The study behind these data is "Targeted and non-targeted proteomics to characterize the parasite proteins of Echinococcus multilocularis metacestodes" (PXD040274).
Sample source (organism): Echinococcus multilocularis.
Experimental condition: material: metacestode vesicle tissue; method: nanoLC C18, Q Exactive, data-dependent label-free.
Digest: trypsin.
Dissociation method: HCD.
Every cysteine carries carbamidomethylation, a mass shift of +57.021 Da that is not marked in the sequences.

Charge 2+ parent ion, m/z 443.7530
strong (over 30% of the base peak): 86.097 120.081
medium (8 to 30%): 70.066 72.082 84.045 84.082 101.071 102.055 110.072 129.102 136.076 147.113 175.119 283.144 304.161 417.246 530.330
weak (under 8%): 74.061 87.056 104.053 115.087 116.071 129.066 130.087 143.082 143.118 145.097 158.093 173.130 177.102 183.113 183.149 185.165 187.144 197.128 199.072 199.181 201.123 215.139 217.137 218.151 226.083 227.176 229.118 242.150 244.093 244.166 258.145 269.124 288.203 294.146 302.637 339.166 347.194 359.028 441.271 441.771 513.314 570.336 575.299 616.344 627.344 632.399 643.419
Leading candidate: ENLLIER
Est. probability: 50%
Also possible: ENILLER (confidence 50%)
Labelled peaks (top candidate): 84.045 [immonium E-H2O] | 86.097 [immonium L/I] | 87.056 [immonium N] | 102.055 [a1] | 158.093 [y1-NH3] | 175.119 [y1] | 226.083 [b2-H2O] | 244.093 [b2] | 304.161 [y2] | 339.166 [b3-H2O] | 417.246 [y3] | 530.330 [y4] | 643.419 [y5]